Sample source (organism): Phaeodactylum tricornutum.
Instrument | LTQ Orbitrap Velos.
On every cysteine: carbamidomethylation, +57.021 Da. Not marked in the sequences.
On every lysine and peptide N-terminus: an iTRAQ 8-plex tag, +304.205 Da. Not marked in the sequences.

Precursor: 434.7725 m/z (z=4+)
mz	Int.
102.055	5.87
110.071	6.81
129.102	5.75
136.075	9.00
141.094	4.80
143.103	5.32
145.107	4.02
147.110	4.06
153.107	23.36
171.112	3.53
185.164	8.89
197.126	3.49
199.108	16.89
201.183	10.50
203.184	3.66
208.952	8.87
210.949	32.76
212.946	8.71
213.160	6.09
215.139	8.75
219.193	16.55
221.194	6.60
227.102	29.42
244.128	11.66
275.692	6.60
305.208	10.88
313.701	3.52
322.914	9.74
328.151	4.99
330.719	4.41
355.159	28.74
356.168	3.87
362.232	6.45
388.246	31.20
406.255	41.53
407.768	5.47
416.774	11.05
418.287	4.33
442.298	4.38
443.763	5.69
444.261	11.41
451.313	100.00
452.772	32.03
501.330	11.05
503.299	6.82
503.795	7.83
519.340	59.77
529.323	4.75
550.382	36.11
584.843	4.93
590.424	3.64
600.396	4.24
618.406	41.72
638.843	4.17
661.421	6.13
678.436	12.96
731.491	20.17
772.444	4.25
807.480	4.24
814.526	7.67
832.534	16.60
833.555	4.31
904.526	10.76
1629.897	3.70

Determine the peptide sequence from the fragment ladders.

The 4+ precursor ion, m/z 434.7725, has neutral mass 1735.061 Da.

y ladder, read from the C-terminal end, beginning with water plus a proton (19.018):
y1 451.313: +432.295 = K(+304.21)
y2 550.382: +99.069 = V
y3 678.436: +128.054 = Q
y4 807.480: +129.044 = E
y5 904.526: +97.046 = P
How far from the last y ion to MH+? 831.54 = a gap, left open

b fragments, read from the N-terminus, starting with one proton (1.007):
b1 406.255: +405.248 = T with the terminal +304.21
b2 519.340: +113.085 = L/I
b3 618.406: +99.066 = V
b4 731.491: +113.085 = L/I
b5 832.534: +101.043 = T

Calculated mass 1735.070 Da; matched peptide TIVLTPEQVK. Telling L from I takes more than these masses.

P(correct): 0.99
Interpreted peaks: 451.313 y1, 519.340 b2, 618.406 b3, 406.255 b1, 550.382 y2, 452.772 y5^2, 227.102 internal PE, 355.159 internal PEQ, 731.491 b4, 199.108 internal TP, 832.534 b5, 678.436 y3, 444.261 y5-17^2, 501.330 b2-18, 305.208 intact tag, 904.526 y5, 185.164 internal IV-28, 215.139 internal LT, 503.795 y6^2 isotope, 814.526 b5-18, 503.299 y6^2, 275.692 y2^2, 661.421 y3-17, 213.160 internal IV, 102.055 imm(E), 443.763 y5-18^2, 328.151 internal TPE, 807.480 y4, 600.396 b3-18, 356.168 internal PEQ isotope, 171.112 internal TP-28, 197.126 internal LT-18